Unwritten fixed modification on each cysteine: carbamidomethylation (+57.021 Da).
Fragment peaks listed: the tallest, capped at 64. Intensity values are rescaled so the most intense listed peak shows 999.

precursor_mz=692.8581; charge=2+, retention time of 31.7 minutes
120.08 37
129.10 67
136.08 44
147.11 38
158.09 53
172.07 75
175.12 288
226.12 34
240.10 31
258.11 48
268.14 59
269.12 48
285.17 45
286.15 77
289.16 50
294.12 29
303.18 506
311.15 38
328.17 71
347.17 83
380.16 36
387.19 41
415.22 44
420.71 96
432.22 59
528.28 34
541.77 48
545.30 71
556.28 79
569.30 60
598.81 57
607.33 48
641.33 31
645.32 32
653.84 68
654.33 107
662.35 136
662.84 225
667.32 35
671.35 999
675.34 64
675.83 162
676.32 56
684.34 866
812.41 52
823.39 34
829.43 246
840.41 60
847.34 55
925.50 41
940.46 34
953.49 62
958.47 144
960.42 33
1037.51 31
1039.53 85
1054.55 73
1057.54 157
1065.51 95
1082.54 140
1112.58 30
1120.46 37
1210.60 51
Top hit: (+43.01)-QRVEHFLEQR
Est. probability: 99%
Modifications: carbamylation on the N-terminus
Formula: C59H93N21O18
Precursor mass error: +0.7 ppm
Protein match: Receptor expression-enhancing protein 6 (REEP6, Q96HR9)
Protein's organism: Homo sapiens
Observed mass: 1383.702 Da
Order not fixed by the main ion series: none
Fragment matches: 120.08: imm. F; 158.09: y1-NH3+; 172.07: b1+; 175.12: y1+; 240.10: internal EQ-H2O; 258.11: internal EQ; 285.17: y2-H2O+; 286.15: y2-NH3+; 303.18: y2+; 311.15: b2-NH3+; 328.17: b2+; 347.17: b5++; 415.22: y6++; 420.71: b6++; 432.22: y3+; 528.28: a4+; 541.77: b8++; 545.30: y4+; 556.28: b4+; 598.81: y9-NH3++; 607.33: y9++; 675.34: b5-H2O+; 676.32: b5-NH3+; 684.34: prec-NH3++; 812.41: a6+; 823.39: b6-NH3+; 829.43: y6+; 840.41: b6+; 925.50: a7+; 940.46: y7-H2O+; 953.49: b7+; 958.47: y7+; 1039.53: y8-H2O+; 1054.55: a8+; 1057.54: y8+; 1065.51: b8-NH3+; 1082.54: b8+; 1210.60: b9+

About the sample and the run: The sample under study is from Homo sapiens. Conditions of this sample: clinical group: histologically normal; time: fetal; material: testis; extract: basic reversed-phase peptide fractionation; method: basic reversed-phase fractionation, LTQ Orbitrap Elite; fraction: 22. The proteins underwent trypsin digestion. MS2 fragmentation method: HCD.